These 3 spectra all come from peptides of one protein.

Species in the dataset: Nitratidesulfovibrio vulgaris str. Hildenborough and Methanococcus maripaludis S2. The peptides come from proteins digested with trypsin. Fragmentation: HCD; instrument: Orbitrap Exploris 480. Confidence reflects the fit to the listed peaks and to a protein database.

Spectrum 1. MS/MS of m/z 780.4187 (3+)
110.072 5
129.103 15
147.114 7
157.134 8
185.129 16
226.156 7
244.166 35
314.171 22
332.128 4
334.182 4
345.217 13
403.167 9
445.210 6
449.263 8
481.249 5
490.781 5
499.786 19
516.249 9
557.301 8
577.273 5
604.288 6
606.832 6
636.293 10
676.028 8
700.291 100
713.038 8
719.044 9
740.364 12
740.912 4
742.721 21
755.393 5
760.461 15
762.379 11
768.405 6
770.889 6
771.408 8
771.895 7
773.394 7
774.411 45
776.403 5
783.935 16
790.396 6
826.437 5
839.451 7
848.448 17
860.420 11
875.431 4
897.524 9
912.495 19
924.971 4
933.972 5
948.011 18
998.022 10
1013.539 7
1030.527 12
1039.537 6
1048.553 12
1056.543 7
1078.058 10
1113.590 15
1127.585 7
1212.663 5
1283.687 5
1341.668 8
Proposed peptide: IAEMAKESPVAVDTHSTVKTPK, firm, 99%
Fragment assignments: imm(H) (110.07); y1-H2O (129.10); y1 (147.11); a2 (157.13); b2 (185.13); y2-H2O (226.16); y2 (244.17); b3 (314.17); internal AEM (332.13); y3 (345.22); internal AEMA (403.17); b4 (445.21); y8^2 (449.26); y9-H2O^2 (490.78); y9^2 (499.79); b5 (516.25); y10^2 (557.30); y11^2 (606.83); y19^3 (676.03); y20^3 (719.04); y21^3 (742.72); y7 (760.46); b7 (773.39); p-H2O^3 (774.41); y15^2 (783.94); b15^2 (790.40); y16-H2O^2 (839.45); y16^2 (848.45); b8 (860.42); b17-H2O^2 (875.43); y8 (897.52); y17^2 (912.50); b18-H2O^2 (924.97); b18^2 (933.97); y18^2 (948.01); b19^2 (998.02); y19^2 (1013.54); b20-H2O^2 (1039.54); b20^2 (1048.55); b10 (1056.54); y20^2 (1078.06); y10 (1113.59); b11 (1127.59); y11 (1212.66); y12 (1283.69); b13 (1341.67)

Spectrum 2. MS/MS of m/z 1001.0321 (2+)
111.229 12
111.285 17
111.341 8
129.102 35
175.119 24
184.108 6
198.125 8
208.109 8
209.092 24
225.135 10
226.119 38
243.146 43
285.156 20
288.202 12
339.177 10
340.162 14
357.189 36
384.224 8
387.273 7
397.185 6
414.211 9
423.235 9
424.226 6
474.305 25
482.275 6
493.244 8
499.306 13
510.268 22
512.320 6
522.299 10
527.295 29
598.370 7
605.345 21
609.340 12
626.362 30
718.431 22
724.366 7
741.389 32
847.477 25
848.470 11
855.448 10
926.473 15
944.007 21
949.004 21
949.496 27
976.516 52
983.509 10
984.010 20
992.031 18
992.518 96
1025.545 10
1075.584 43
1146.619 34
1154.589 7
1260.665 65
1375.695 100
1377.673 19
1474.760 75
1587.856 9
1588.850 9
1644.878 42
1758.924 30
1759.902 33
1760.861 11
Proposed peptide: NKNGLVDNAVEELMSVLR, firm, 99%
Fragment assignments: y1 (175.12); b2-H2O (225.14); b2-NH3 (226.12); b2 (243.15); internal NGL (285.16); y2 (288.20); b3-H2O (339.18); b3-NH3 (340.16); b3 (357.19); internal NGLV (384.22); y3 (387.27); b4-NH3 (397.19); b4 (414.21); y4 (474.31); b5-NH3 (510.27); b5 (527.30); a6 (598.37); y5 (605.35); b6-NH3 (609.34); b6 (626.36); y6 (718.43); b7-NH3 (724.37); b7 (741.39); y7 (847.48); b9 (926.47); y17^2 (944.01); y8 (976.52); p-H2O^2 (992.03); p-NH3^2 (992.52); b10 (1025.55); y9 (1075.58); y10 (1146.62); b11 (1154.59); y11 (1260.67); y12 (1375.70); y13 (1474.76); y14 (1587.86); y14+i (1588.85); y15 (1644.88); y16 (1758.92)

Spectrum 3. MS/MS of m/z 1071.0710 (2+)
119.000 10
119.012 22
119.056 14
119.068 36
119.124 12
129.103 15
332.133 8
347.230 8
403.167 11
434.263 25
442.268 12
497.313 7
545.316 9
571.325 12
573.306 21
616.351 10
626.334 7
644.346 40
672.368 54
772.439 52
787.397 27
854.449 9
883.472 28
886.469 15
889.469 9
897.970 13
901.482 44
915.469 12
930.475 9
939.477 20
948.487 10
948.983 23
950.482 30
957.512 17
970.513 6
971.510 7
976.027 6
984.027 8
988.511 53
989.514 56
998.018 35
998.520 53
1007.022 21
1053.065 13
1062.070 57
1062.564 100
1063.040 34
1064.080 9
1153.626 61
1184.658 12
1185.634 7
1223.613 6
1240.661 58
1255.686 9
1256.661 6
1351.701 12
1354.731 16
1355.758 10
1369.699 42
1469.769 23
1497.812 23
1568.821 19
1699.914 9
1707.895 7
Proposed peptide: KIAEMAKESPVAVDTHSTVK, firm, 99%
Fragment assignments: y1-H2O (129.10); y3 (347.23); internal AEMA (403.17); y4 (434.26); b4 (442.27); a5 (545.32); y5 (571.33); b5 (573.31); a6 (616.35); b6-H2O (626.33); b6 (644.35); y6 (672.37); b7 (772.44); y7 (787.40); b16^2 (854.45); b8-H2O (883.47); y8 (886.47); b17^2 (897.97); b8 (901.48); y9-H2O (939.48); b18^2 (948.49); b18^2+i (948.98); y18^2 (950.48); y9 (957.51); b9-H2O (970.51); b9-H2O+i (971.51); b9 (988.51); b19-NH3^2 (989.51); b19^2 (998.02); y19-NH3^2 (998.52); y19^2 (1007.02); p-H2O^2 (1062.07); p-NH3^2 (1062.56); y11 (1153.63); b11 (1184.66); y12-NH3 (1223.61); y12 (1240.66); b12 (1255.69); y13-H2O (1351.70); b13 (1354.73); y13 (1369.70); b14 (1469.77); y14 (1497.81); y15 (1568.82); b16 (1707.90)

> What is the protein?
Adenylate kinase (adkA, Q6LYG0, Methanococcus maripaludis).

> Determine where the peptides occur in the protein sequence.
KIAEMAKESPVAVDTHSTVK (77-96), IAEMAKESPVAVDTHSTVKTPK (78-99), NKNGLVDNAVEELMSVLR (175-192).

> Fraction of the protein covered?
41 of 192 residues (21%).